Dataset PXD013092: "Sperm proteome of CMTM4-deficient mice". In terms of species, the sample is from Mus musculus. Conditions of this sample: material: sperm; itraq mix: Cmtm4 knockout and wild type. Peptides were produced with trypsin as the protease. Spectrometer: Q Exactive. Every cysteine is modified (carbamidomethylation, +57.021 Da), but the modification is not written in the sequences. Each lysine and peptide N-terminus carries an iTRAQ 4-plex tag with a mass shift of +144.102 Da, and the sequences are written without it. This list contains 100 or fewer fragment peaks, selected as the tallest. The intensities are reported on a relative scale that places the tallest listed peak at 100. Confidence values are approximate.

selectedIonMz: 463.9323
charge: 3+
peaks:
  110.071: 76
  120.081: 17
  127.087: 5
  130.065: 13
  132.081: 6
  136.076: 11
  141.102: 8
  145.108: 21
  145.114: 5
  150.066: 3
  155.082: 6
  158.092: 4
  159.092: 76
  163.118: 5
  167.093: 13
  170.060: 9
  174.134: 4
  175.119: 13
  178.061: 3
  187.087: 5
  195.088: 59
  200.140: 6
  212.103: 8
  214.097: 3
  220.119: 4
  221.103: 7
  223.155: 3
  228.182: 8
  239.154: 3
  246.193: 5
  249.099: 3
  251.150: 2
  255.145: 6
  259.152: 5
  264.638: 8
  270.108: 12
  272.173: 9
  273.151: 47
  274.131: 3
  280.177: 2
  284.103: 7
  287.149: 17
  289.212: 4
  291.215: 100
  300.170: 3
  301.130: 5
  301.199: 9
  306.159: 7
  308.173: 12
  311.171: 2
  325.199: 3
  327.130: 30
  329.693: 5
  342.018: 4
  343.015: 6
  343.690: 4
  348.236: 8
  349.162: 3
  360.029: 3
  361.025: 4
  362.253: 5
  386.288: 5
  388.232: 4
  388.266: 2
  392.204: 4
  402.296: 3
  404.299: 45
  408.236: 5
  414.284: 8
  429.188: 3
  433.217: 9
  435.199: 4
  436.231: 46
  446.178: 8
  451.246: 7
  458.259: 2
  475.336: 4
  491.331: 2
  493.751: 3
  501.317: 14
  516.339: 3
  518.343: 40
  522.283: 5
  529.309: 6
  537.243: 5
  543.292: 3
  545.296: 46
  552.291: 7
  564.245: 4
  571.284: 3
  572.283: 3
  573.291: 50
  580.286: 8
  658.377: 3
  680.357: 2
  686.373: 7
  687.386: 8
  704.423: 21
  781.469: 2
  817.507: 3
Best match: YQHLWNIK
Assignment confidence: 0.99
Formula: C61[13C]6H100N16[15N]2O14 | Intensity explained: 54% | Bonds covered: 7 of 7 | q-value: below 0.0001 | Measured neutral mass: 1388.775 Da | Stretches of unproven order: none
Ion assignments:
291.22 → y1
404.30 → y2
518.34 → y3
704.42 → y4
817.51 → y5
308.17 → b1
436.23 → b2
573.29 → b3
287.15 → b3++
686.37 → b4
343.69 → b4++
493.75 → b6++
386.29 → y2-H2O
501.32 → y3-NH3
280.18 → a1
408.24 → a2
545.30 → a3
658.38 → a4
458.26 → p-NH3+++
223.16 → internal HL-CO
251.15 → internal HL
300.17 → internal LW
301.13 → internal WN
110.07 → immonium H
136.08 → immonium Y
159.09 → immonium W
145.11 → whole tag